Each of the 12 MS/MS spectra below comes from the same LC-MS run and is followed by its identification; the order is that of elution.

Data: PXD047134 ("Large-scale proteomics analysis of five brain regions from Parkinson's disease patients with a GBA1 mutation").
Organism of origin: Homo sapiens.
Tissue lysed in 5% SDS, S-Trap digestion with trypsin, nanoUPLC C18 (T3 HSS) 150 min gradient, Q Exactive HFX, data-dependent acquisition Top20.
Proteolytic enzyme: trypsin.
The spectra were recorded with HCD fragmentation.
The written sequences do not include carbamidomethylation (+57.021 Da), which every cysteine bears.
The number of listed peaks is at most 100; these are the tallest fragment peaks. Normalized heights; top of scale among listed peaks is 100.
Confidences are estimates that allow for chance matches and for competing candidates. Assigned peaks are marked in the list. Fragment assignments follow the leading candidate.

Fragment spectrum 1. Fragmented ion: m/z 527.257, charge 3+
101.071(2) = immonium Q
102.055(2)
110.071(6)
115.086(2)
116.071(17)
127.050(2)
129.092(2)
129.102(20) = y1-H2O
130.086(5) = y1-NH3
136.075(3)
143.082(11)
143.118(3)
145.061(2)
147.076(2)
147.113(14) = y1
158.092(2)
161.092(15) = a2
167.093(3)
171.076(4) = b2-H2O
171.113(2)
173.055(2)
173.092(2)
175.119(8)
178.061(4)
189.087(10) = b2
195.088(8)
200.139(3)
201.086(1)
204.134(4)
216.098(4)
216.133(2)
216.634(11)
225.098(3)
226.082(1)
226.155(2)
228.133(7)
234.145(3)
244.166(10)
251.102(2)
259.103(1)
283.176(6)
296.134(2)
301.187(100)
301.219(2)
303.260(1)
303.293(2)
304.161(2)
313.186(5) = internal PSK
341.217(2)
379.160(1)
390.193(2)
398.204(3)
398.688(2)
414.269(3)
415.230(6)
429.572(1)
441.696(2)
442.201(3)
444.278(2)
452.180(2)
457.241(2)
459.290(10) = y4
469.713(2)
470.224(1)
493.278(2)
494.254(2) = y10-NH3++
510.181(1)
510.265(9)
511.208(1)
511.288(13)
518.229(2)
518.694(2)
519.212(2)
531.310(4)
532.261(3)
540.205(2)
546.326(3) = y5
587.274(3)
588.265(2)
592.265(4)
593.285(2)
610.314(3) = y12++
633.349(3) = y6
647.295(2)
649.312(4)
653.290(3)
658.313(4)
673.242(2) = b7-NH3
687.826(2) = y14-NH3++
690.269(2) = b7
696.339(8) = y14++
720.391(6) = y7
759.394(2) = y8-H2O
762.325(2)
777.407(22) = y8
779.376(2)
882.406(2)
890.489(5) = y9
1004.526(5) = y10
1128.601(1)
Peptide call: STGDSQNLGSSSPSKK, 0.99
PTMs: none; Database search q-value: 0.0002; Source protein: Growth arrest-specific protein 7 (GAS7, O60861); Location: 152-167

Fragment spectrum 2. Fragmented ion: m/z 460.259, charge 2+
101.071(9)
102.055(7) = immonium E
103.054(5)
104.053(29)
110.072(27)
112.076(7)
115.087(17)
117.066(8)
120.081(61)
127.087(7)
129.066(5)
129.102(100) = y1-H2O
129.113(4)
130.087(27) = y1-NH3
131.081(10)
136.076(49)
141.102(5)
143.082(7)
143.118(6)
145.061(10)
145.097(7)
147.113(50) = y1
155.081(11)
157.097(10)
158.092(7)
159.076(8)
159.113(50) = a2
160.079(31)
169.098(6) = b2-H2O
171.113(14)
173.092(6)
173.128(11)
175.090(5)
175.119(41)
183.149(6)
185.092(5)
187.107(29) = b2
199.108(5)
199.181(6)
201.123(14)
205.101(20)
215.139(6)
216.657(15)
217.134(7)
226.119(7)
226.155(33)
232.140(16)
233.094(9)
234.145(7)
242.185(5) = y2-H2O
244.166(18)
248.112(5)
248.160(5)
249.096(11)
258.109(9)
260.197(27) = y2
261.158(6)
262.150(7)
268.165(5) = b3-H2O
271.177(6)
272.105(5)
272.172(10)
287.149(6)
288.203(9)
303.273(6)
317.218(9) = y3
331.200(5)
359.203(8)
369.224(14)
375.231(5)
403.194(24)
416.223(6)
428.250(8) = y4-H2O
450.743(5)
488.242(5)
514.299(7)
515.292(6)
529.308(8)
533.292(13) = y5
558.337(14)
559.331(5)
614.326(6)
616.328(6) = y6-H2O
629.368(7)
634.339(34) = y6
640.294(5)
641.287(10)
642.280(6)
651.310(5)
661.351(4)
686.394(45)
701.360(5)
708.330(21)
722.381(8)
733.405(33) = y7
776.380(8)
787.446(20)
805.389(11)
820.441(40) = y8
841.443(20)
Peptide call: VSVTSEGIK, 0.99
PTMs: none; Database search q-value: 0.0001; Source protein: Protein AMN1 homolog (AMN1, Q8IY45); Location: 100-108

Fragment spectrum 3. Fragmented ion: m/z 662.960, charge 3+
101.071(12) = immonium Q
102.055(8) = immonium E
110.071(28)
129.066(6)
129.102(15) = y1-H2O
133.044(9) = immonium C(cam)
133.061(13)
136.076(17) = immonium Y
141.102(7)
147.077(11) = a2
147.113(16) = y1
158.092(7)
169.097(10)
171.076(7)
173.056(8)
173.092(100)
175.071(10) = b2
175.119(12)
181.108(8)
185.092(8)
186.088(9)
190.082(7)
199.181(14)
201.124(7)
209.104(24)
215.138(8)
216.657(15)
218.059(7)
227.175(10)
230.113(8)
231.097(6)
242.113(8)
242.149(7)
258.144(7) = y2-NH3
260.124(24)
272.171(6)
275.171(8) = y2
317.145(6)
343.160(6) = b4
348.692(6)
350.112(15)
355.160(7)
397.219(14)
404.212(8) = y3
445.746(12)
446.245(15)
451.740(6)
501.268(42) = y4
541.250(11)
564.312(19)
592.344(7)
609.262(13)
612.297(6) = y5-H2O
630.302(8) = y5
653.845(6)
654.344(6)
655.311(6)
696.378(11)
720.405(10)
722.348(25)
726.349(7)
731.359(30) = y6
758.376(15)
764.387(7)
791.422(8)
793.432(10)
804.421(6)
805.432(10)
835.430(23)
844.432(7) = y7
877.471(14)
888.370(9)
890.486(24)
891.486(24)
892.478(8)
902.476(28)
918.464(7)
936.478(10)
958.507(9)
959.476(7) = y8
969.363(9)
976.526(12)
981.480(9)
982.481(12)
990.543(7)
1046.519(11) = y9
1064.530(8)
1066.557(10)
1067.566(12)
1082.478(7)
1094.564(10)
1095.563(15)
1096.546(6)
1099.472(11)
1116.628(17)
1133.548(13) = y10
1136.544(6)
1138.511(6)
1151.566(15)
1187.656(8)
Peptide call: SSPAYCTSSSDITEPEQK, 0.99
PTMs: only the fixed ones; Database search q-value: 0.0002; Source protein: Ras/Rap GTPase-activating protein SynGAP (SYNGAP1, Q96PV0); Location: 816-833
Another precursor seems to contribute: ARPAGSDAPSALPPPAAGQPR (3+, m/z 662.02): y1 175.12, y2 272.17, y7 696.38, b8 726.35, y8 793.43, y9 890.49, b11 981.48, b12 1094.56

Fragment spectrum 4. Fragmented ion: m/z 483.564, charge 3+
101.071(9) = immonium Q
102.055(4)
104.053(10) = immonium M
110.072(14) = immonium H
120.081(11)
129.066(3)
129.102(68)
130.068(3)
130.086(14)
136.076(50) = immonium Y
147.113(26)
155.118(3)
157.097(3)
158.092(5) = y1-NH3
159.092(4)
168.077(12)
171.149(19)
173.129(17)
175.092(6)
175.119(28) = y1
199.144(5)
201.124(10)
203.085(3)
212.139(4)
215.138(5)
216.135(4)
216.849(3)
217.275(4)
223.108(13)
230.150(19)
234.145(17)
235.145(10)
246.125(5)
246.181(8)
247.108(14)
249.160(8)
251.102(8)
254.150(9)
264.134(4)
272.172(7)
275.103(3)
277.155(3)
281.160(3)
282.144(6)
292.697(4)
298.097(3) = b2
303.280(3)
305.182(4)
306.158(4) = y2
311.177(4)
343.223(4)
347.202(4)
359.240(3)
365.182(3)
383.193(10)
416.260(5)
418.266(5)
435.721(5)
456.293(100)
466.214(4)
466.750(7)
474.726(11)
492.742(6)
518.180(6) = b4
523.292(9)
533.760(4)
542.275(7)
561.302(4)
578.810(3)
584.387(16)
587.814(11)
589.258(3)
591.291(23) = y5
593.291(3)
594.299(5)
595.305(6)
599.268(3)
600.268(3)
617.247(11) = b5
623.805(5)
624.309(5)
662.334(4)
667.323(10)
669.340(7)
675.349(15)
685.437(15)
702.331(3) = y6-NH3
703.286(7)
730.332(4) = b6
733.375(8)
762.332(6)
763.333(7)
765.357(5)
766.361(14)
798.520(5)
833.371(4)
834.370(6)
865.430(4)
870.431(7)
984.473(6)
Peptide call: HCGYVLQPSTMR, 0.99
PTMs: only the fixed ones; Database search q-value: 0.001; Source protein: 1-phosphatidylinositol 4,5-bisphosphate phosphodiesterase gamma-1 (PLCG1, P19174); Location: 1059-1070
Another precursor seems to contribute: LSYVNHAEDLASK (3+, m/z 482.91): y1 147.11, b2 201.12, y2 234.15, y3 305.18, y4 418.27, y6 662.33, y7 733.38, y8 870.43, y9 984.47

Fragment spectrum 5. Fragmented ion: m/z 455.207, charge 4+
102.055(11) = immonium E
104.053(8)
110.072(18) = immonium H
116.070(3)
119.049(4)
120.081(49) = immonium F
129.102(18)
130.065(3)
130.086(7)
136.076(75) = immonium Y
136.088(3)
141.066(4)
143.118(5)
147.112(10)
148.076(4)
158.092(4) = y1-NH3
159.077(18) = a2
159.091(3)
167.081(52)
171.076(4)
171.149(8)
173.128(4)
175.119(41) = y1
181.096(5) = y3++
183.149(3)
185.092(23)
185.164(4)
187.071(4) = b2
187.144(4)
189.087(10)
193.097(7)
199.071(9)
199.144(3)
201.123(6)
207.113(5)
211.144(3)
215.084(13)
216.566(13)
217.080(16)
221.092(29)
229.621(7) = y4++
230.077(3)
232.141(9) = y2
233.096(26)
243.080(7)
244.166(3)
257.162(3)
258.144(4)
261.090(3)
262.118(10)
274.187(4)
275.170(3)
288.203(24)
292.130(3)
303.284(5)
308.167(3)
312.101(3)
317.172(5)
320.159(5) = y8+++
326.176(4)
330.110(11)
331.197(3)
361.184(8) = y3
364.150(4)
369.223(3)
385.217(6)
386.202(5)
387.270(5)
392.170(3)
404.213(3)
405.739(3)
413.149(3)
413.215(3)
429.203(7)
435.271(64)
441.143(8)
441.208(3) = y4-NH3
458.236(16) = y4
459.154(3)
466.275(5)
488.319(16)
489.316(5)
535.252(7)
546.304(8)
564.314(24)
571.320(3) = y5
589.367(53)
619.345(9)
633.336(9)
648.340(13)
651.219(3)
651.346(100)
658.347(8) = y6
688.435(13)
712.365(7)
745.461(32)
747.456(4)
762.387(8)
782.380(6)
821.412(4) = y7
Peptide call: DASFHCAAHYSLPEGR, 0.99
PTMs: only the fixed ones; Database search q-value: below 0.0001; Source protein: Basal cell adhesion molecule (BCAM, P50895); Location: 232-247

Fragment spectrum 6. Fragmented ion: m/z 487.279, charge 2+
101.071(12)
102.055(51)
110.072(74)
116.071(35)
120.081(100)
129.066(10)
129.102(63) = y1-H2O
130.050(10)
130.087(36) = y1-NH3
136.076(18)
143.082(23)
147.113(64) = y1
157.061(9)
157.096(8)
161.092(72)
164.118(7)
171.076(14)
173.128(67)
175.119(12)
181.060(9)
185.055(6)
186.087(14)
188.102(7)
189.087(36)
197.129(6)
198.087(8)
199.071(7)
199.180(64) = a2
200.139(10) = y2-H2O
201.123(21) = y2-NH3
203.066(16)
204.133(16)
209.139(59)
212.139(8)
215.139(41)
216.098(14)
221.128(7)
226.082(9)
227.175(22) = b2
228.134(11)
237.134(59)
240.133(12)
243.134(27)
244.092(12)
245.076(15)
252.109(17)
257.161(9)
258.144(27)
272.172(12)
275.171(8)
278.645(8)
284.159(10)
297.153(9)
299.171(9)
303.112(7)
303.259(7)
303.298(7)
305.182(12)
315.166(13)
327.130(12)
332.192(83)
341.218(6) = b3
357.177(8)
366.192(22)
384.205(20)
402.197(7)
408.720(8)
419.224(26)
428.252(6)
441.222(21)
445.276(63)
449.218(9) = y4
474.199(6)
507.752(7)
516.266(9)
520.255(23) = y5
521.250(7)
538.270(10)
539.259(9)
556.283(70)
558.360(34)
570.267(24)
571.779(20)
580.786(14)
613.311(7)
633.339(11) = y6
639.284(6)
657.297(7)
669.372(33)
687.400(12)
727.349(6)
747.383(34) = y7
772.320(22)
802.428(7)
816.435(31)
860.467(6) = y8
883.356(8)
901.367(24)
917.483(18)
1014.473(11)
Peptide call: LLNIACAAK, 0.90
PTMs: only the fixed ones; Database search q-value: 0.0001

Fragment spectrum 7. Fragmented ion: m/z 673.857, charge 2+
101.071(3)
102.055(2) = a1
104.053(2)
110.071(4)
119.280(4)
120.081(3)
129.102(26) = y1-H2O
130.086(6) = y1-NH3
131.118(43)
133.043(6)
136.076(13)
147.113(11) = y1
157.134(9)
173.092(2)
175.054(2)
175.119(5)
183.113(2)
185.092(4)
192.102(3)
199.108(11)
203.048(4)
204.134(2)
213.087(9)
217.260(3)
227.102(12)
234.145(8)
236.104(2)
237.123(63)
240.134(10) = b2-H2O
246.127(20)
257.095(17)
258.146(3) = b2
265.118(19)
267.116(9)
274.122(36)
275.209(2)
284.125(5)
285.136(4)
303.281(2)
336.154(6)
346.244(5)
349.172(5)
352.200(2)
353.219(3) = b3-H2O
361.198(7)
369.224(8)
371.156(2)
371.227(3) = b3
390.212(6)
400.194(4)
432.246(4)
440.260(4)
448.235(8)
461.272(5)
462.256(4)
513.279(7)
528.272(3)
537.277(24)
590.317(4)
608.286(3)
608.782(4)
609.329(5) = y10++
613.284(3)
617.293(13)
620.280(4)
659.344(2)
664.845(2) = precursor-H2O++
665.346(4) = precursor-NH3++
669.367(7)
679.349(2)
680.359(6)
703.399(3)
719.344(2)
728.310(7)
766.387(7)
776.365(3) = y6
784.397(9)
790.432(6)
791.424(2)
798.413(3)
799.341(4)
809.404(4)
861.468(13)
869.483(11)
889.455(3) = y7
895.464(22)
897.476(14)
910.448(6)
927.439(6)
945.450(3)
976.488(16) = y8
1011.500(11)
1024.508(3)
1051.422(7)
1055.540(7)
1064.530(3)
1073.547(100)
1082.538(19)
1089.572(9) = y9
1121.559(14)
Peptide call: EKLSIEEELEK, 0.90
PTMs: none; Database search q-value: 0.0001; Source protein: BTB/POZ domain-containing protein KCTD16 (KCTD16, Q68DU8); Location: 387-397
Another precursor seems to contribute: RQDLPSSLPEPETQAPPR (3+, m/z 673.35): y1 175.12, y3 369.22, b3 400.19, y4 440.26, b4 513.28, y6 669.37, b7 784.40, y7 798.41, y8 895.46, b8 897.48, y9 1024.51, y10 1121.56

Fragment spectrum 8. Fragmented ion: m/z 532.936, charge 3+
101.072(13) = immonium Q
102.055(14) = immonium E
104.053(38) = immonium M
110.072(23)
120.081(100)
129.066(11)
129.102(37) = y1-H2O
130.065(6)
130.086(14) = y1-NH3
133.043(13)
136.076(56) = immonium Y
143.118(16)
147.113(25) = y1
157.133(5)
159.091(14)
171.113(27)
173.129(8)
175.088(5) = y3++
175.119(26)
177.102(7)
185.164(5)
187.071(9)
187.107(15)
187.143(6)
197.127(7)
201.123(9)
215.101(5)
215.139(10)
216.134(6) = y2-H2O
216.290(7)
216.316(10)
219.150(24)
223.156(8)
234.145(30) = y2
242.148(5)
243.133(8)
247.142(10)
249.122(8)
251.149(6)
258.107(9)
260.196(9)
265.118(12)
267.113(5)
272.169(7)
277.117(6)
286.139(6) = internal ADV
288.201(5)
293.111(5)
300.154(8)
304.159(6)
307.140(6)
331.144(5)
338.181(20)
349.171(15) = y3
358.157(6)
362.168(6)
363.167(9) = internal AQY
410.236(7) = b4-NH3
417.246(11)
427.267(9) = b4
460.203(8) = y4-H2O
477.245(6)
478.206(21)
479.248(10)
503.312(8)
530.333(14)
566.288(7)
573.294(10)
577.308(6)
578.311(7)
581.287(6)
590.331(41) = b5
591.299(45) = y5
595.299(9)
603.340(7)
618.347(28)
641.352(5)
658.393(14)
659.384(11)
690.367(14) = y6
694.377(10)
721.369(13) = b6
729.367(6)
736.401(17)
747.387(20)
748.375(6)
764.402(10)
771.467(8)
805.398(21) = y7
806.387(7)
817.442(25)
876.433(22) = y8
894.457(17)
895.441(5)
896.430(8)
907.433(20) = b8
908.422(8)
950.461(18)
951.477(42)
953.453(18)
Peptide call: KVAQYMADVLEDSK, 0.99
PTMs: none; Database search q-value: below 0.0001; Source protein: V-type proton ATPase subunit C 1 (ATP6V1C1, P21283); Location: 71-84
Another precursor seems to contribute: LGFEDGSVLK (2+, m/z 532.79): b2 171.11, y2 260.20, y6 618.35, y7 747.39, y8 894.46, y9 951.48

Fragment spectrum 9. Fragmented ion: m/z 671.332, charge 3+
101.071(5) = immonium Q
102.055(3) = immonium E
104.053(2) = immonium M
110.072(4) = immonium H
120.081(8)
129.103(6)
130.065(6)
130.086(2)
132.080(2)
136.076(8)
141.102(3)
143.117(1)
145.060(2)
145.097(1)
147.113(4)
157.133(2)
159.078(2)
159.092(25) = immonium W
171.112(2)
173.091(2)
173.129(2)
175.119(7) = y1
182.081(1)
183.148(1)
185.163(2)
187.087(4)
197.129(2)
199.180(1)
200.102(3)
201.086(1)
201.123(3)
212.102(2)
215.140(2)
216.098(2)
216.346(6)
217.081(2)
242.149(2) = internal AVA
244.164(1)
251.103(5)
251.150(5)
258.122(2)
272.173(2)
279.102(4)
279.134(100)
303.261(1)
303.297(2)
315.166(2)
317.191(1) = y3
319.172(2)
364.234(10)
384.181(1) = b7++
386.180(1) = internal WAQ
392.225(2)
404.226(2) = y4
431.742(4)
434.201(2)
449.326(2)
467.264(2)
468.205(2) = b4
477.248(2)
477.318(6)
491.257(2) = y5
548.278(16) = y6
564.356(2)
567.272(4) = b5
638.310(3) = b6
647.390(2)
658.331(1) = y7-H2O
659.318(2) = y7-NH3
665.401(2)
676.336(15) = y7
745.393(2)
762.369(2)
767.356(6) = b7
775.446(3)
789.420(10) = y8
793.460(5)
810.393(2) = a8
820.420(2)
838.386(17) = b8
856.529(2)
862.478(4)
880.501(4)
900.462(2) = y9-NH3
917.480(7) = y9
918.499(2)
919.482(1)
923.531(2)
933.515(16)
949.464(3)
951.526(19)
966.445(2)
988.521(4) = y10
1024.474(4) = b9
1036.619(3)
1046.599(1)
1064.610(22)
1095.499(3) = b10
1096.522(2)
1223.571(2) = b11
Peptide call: HMQAVAEAWAQLQGSSAAR, 0.99
PTMs: none; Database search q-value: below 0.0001; Source protein: Spectrin beta chain, non-erythrocytic 2 (SPTBN2, O15020); Location: 1881-1899

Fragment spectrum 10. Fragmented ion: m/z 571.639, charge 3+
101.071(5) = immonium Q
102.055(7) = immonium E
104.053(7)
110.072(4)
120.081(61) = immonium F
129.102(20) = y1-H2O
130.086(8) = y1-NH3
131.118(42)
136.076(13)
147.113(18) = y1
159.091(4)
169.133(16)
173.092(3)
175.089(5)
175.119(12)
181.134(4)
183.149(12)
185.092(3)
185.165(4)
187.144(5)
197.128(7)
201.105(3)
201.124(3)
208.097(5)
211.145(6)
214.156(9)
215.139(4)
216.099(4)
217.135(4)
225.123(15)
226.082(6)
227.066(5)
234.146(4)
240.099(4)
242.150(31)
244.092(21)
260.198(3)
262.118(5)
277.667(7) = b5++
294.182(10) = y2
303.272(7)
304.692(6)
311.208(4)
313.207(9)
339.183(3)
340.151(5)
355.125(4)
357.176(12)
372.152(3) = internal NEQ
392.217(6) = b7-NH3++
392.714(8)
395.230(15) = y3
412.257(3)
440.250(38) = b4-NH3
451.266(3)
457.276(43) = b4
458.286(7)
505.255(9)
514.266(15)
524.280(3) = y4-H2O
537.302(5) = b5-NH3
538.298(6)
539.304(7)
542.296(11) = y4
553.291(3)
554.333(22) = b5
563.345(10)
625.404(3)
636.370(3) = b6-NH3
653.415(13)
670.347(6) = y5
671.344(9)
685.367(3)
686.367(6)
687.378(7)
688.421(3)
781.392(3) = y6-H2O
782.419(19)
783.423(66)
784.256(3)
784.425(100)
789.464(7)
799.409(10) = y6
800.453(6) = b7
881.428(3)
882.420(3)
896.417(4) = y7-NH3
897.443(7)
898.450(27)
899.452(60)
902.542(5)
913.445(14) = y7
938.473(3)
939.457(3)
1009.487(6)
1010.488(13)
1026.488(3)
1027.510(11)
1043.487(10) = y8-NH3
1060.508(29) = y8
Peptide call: KTLNPVFNEQFTFK, 0.99
PTMs: none; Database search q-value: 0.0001; Source protein: Synaptotagmin-1 (SYT1, P21579); Location: 201-214

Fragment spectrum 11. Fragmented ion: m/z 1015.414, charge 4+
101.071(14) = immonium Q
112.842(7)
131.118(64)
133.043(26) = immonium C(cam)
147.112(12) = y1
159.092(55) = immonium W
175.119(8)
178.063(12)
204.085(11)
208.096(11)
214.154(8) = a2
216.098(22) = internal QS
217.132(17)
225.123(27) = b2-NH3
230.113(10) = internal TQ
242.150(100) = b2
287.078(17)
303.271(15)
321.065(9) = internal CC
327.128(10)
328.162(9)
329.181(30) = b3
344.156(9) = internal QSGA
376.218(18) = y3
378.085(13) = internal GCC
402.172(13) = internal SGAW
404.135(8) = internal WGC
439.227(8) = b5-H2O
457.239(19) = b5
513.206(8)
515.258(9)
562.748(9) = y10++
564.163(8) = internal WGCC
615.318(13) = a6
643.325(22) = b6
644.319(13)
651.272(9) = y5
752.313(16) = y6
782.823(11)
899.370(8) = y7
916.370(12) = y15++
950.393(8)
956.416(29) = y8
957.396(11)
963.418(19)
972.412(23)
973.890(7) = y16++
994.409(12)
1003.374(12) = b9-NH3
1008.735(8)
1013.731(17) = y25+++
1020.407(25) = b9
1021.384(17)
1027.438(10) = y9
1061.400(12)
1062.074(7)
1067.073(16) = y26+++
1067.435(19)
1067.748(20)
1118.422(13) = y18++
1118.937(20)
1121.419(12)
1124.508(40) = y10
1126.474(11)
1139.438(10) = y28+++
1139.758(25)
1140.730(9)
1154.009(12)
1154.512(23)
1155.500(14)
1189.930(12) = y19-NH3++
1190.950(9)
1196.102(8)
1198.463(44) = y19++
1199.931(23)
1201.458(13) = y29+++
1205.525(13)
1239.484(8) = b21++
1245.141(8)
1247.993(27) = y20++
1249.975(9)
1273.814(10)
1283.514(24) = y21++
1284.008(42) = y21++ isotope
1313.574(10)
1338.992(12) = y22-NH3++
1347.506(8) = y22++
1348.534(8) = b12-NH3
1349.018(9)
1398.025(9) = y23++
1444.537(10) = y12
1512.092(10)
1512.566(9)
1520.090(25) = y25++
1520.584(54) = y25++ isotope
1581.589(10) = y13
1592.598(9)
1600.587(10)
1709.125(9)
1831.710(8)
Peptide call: LQSGAWGCCPFTQAVCCEDHIHCCPAGFTCDTQK, 0.99
PTMs: only the fixed ones; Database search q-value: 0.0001; Source protein: Progranulin (GRN, P28799); Location: 299-332

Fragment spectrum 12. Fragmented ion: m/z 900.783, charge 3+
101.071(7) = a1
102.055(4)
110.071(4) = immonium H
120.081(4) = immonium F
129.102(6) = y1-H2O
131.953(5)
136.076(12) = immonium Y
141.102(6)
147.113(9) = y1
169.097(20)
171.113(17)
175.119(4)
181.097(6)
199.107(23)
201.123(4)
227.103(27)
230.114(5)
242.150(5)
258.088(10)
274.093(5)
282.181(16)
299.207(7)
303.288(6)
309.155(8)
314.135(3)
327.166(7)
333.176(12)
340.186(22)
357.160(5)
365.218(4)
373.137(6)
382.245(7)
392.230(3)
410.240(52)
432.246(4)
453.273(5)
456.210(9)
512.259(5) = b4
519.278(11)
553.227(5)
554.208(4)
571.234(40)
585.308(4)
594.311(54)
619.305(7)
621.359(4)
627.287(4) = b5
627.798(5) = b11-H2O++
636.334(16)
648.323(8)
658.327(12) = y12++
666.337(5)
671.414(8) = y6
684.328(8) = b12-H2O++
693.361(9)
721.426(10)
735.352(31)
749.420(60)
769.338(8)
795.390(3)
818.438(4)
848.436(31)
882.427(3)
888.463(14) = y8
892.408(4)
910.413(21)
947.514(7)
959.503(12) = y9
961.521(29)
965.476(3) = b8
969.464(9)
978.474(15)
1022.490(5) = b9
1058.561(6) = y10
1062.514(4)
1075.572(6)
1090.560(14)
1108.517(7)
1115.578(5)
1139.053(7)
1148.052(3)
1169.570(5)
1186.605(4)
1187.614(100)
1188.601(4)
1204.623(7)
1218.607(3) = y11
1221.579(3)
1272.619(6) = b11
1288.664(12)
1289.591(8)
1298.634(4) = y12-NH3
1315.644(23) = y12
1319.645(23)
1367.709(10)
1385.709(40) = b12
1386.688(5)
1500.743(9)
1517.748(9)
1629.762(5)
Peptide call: QFVHDPQLGYSLPCVAGCPNSLIK, 0.99
PTMs: only the fixed ones; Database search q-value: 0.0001; Source protein: E3 ubiquitin-protein ligase parkin (PRKN, O60260); Location: 276-299